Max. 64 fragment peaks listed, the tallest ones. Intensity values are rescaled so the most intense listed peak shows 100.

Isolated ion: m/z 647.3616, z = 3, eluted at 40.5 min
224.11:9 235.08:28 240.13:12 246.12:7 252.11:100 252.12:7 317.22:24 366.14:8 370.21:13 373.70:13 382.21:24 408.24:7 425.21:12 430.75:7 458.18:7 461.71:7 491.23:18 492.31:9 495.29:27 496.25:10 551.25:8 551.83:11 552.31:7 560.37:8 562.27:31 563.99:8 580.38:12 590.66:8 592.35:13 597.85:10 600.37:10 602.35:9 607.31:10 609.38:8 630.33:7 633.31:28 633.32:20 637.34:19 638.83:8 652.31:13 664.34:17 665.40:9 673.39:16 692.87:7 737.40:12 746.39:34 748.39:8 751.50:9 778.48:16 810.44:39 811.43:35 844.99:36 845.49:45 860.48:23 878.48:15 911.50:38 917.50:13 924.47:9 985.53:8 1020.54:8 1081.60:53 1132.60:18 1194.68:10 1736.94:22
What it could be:
* HNPAAAALLGLTHDQLLGK (almost certain, 99%)
Mods: none
Chemical formula: C86H142N26O25
Calculated monoisotopic mass: 1939.0639 Da
Error: -0.5 ppm
Cleavages seen: 11 of 18
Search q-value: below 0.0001
Measured neutral mass: 1939.063 Da
Residues whose order the peaks leave open: H1-N2, P3-A5, G10-L11, D14-L16, G18-K19
Labelled peaks: y3 = 317.22 | y6 = 673.39 | y7 = 810.44 | y8 = 911.50 | y10 = 1081.60 | y11 = 1194.68 | y11^2 = 597.85 | y17^2 = 844.99 | b2 = 252.11 | b5 = 491.23 | b5^2 = 246.12 | b6 = 562.27 | b7 = 633.31 | b8 = 746.39 | b8^2 = 373.70 | b17 = 1736.94 | b2-NH3 = 235.08 | b17-NH3^2 = 860.48 | a2 = 224.11 | internal PAA = 240.13 | internal PAAAA = 382.21 | internal PAAAAL = 495.29 | y17^2 iso1 = 845.49

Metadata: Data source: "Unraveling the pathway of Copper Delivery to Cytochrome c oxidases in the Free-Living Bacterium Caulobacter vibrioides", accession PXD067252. The sample derives from Caulobacter vibrioides NA1000. The digest was prepared with trypsin. Mass spectrometer used: timsTOF Pro.